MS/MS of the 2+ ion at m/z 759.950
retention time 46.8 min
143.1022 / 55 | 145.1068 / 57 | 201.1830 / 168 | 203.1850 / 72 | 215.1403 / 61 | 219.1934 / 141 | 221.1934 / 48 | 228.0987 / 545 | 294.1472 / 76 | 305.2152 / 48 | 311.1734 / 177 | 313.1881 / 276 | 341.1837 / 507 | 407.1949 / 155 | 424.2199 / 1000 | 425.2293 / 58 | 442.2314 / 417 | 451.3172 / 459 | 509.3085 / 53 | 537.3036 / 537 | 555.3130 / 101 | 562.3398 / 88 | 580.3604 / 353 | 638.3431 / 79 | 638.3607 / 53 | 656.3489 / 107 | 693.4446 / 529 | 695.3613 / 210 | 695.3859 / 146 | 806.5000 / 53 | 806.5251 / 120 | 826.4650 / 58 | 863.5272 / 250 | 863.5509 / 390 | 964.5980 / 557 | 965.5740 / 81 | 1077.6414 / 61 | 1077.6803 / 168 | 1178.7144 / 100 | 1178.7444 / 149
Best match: [Acetyl]-ANLTLTGILEK[iTRAQ8plex] (very high, 99%)
Modified residues: acetylation on the N-terminus and an iTRAQ 8-plex tag on K11 | Formula: C61[13C]7H119N16[15N]O21 | Share of listed intensity explained: 72% | Backbone bonds with an ion: 9 of 10 | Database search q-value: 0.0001 | Observed mass: 1517.885 Da | Order not shown by the fragments: A1-N2
Labelled peaks:
- y1, 451.3172
- y2, 580.3604
- y3, 693.4446
- y4, 806.5251
- y5, 863.5509
- y6, 964.5980
- y7, 1077.6803
- b2, 228.0987
- b3, 341.1837
- b4, 442.2314
- b5, 555.3130
- b8, 826.4650
- b4-H2O, 424.2199
- b5-H2O, 537.3036
- b6-H2O, 638.3431
- a3, 313.1881
- internal-LT, 215.1403
- intact tag, 305.2152

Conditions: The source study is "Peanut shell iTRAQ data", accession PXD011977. The sample analysed here came from Arachis hypogaea. Conditions of this sample: run type: fraction series; material: shell; extract: high-pH reversed-phase peptide fraction; itraq channels: mixed treatment conditions. Digestion: trypsin. Data acquired on TripleTOF 5600.